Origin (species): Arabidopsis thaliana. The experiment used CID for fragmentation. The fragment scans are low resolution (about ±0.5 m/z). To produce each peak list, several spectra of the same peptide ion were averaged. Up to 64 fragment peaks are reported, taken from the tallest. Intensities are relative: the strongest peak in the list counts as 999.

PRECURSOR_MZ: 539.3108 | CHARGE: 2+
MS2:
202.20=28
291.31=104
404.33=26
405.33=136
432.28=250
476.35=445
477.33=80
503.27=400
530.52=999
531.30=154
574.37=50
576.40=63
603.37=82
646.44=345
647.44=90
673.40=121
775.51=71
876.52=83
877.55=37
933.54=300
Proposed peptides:
  (+144.10)-GTEAVANK(+144.10) (99%)
Modifications: an iTRAQ 4-plex tag on the N-terminus and an iTRAQ 4-plex tag on K8
Calculated monoisotopic mass: 1076.6070 Da
Cleavages seen: 7 of 7
Protein: Phosphoglycerate kinase 2, chloroplastic (At1g56190, P50318)
Location: 407-414
Stretches of unproven order: none
Ions assigned: p-H2O++ (530.52); y3 (476.35); b4 (503.27); y5 (646.44); b3 (432.28); y2 (405.33); b6 (673.40); y1 (291.31); y5 13C (647.44); y7 (876.52); y3 13C (477.33); y6 (775.51); a5 (574.37); y7 13C (877.55); b1 (202.20); a3 (404.33)